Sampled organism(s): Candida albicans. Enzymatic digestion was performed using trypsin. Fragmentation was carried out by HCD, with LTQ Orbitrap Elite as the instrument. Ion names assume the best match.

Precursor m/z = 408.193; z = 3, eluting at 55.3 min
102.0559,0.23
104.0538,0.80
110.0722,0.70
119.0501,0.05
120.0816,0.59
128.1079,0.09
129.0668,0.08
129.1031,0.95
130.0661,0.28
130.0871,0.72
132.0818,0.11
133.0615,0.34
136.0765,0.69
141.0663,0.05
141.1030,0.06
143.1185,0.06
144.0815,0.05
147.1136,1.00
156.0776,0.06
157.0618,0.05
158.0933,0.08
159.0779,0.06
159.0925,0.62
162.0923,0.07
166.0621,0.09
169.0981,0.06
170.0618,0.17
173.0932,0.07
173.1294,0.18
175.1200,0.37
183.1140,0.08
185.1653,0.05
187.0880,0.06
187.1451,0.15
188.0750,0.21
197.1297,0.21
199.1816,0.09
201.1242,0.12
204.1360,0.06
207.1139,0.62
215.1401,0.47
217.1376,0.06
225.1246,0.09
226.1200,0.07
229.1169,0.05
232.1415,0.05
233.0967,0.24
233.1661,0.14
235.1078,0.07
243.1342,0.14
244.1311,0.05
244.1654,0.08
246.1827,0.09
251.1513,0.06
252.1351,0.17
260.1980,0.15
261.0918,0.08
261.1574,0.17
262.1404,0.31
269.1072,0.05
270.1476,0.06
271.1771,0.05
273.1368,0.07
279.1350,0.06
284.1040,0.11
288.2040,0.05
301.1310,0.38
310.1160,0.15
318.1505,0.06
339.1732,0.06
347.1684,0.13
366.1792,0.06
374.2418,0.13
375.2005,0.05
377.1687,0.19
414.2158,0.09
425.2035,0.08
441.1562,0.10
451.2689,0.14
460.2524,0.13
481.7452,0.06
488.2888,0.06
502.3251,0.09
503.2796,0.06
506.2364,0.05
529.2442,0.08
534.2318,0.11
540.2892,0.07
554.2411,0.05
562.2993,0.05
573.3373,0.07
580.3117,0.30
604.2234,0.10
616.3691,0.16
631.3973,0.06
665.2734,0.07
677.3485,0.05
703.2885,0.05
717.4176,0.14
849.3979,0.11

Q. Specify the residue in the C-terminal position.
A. Lysine (K).

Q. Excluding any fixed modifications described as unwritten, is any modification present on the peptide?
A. Modifications to report: none.

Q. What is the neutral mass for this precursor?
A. The neutral mass is 1221.557 Da, from (m/z − 1.00728) × 3.

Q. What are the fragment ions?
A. 147.1136: y1 +K | 246.1827: y2 +V | 540.2892: y4 +MY | 677.3485: y5 +H | 849.3979: y7 +GD | 425.2035: y7²⁺ | 481.7452: y8²⁺ +L | 261.0918: b2 +ME | 129.1031: y1-H2O | 130.0871: y1-NH3 | 665.2734: b6-H2O | 233.0967: a2 | 310.1160: int GDH | 441.1562: int GDHM | 102.0559: immonium E | 104.0538: immonium M | 110.0722: immonium H | 136.0765: immonium Y

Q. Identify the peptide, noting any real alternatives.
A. MELGDHMYVK, 99%